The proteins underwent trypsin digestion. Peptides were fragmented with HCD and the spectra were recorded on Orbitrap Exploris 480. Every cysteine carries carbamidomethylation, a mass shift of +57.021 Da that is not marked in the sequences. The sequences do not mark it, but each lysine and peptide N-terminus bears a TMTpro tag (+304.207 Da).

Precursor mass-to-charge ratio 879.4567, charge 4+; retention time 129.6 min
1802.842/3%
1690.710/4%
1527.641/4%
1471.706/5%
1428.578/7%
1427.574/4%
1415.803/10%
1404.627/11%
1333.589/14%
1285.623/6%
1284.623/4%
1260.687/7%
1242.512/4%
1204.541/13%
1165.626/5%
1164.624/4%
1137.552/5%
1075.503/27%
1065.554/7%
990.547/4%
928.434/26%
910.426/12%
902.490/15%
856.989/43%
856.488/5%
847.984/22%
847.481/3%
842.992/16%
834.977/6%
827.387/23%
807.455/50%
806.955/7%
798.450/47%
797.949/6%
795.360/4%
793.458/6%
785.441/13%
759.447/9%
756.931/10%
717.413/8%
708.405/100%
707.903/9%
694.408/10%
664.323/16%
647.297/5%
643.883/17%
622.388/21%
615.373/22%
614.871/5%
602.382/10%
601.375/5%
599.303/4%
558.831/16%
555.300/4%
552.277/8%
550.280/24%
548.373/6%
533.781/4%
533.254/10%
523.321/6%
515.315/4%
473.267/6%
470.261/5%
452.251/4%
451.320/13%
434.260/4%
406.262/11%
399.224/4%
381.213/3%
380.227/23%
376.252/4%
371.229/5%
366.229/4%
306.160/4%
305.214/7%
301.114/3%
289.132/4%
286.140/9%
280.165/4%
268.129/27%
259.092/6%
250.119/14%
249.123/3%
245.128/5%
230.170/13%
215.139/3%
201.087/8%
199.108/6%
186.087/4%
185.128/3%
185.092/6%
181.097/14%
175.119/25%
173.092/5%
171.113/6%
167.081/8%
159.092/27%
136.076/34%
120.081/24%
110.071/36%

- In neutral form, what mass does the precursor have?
  3513.798 Da, obtained as 4 × (m/z − 1.00728).

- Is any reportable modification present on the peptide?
  Nope.

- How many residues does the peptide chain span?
  The peptide has 25 residues.

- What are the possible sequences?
  #1 EKYSIGEPTVPSTLAEEFTYNPFMR, probability 99%

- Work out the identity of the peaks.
  708.405 b7^2, 807.455 b9^2, 798.450 b9-H2O^2, 856.989 b10^2, 136.076 imm(Y), 1075.503 y8, 268.129 int(PST-H2O), 928.434 y7, 175.119 y1, 550.280 y4, 120.081 imm(F), 827.387 y6, 847.984 b10-H2O^2, 615.373 b5^2, 643.883 b6^2, 664.323 y5, 558.831 b4^2, 181.097 int(PT-H2O), 1333.589 y10, 1204.541 y9, 910.426 y7-H2O, 406.262 a1, 1404.627 y11, 1415.803 b7, 756.931 b8^2, 533.254 y4-NH3, 286.140 int(PST), 201.087 int(AE), 167.081 int(PS-H2O), 305.214 intact tag, 185.092 int(PS), 171.113 int(IG), 259.092 int(EE), 199.108 int(PT), 647.297 y5-NH3, 245.128 int(PF), 173.092 int(AE-CO), 470.261 int(PSTLA), 399.224 int(PSTL), 515.315 b3^2, 289.132 y2-NH3, 306.160 y2, 434.260 b1, 599.303 int(PSTLAE), 990.547 b13-H2O^2, 215.139 int(TL), 1802.842 y15, 185.128 int(LA), 249.123 int(FT)
Probable second peptide in the scan: TPVDGQYVWFNIGSVDTFER (3+, m/z 878.77): 552.277 y4, 602.382 b3, 717.413 b4, 902.490 b6, 1065.554 b7, 1137.552 y10, 1164.624 b8, 1284.623 y11